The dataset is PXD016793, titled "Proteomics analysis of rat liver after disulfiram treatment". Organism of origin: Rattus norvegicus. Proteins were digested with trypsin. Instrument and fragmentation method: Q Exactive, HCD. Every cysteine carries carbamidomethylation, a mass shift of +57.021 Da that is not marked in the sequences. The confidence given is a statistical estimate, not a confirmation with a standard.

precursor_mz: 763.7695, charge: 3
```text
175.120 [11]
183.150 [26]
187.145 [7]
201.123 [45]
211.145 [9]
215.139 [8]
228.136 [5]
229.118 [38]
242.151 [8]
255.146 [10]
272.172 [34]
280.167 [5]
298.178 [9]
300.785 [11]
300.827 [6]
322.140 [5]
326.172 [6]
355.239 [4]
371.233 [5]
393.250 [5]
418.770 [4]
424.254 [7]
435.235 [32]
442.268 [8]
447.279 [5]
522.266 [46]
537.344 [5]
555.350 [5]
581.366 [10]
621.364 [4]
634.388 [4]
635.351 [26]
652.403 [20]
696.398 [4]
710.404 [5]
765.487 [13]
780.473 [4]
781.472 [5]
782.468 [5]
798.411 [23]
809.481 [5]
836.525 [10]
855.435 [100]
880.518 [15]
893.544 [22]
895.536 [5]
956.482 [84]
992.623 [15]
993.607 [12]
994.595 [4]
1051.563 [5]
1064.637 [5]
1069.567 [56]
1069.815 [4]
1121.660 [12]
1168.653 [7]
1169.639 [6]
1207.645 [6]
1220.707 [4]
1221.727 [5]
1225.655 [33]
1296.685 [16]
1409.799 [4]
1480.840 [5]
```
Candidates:
1. VEPISLGLALAGVLTGYISYPR	0.99
Precursor error: +3.8 ppm | Cleavages seen: 17 of 21 | From protein: Torsin-1A (Tor1a, Q68G38) | Location: 21-42 | Species: Rattus norvegicus | Measured neutral mass: 2288.287 Da | Specificity: one end was not made by the enzyme | Residues the ladder does not order: V1-E2, I4-G7
Peaks accounted for: 175.120: y1, 183.150: int PI-CO, 187.145: int LT-CO, 201.123: a2, 211.145: int PI, 215.139: int LT, 228.136: int AGV, 229.118: b2, 242.151: int GLA, 255.146: y2-NH3, 272.172: y2, 298.178: a3, 322.140: int TGY, 326.172: b3, 435.235: y3, 522.266: y4, 581.366: int PISLGL, 621.364: b6-H2O, 635.351: y5, 696.398: b7, 798.411: y6, 809.481: b8, 855.435: y7, 880.518: b9, 956.482: y8, 993.607: b10, 1051.563: y9-H2O, 1064.637: b11, 1069.567: y9, 1121.660: b12, 1168.653: y10, 1207.645: y11-H2O, 1220.707: b13, 1225.655: y11, 1296.685: y12, 1409.799: y13, 1480.840: y14